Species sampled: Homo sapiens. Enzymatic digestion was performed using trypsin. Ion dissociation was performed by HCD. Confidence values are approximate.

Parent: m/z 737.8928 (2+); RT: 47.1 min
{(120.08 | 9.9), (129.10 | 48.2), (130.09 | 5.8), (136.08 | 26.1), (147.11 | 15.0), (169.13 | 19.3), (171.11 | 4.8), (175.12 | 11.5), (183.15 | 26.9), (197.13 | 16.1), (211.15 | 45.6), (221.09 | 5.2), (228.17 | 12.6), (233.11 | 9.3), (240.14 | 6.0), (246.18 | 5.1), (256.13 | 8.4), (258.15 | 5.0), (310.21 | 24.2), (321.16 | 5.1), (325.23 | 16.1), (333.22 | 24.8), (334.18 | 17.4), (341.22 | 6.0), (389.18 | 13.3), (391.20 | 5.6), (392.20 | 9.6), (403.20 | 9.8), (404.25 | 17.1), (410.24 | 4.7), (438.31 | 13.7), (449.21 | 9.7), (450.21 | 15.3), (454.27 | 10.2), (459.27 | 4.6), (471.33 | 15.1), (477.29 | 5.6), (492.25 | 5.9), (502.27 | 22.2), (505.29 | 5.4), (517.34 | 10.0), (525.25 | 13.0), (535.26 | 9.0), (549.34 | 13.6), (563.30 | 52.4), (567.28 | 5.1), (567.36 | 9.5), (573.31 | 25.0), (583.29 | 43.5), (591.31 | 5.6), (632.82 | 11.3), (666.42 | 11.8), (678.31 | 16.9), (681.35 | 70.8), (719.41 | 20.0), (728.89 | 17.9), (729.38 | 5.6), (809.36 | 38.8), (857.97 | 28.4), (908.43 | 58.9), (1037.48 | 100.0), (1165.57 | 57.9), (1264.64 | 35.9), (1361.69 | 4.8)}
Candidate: LPVKEVMDTWTR
P(correct): 99%
Calculated monoisotopic mass: 1473.7650 Da; Error: +4.1 ppm; Intensity explained: 64%; Source protein: Glutamyl aminopeptidase (ENPEP, Q07075); Location: 529-540; Protein's organism: Homo sapiens
Peak assignments:
int(PV-CO): 169.13
y1: 175.12
a2: 183.15
int(PV): 197.13
b2: 211.15
int(VK): 228.17
int(KE-H2O): 240.14
int(KE): 258.15
b3: 310.21
int(PVK): 325.23
int(TWT): 389.18
b4: 438.31
int(PVKE): 454.27
b5-H2O: 549.34
y4: 563.30
b5: 567.36
y9^2+: 583.29
b10-H2O^2+: 591.31
y10^2+: 632.82
b6: 666.42
y5: 678.31
y11^2+: 681.35
p-H2O^2+: 728.89
p-NH3^2+: 729.38
y6: 809.36
y7: 908.43
y8: 1037.48
y9: 1165.57
y10: 1264.64
y11: 1361.69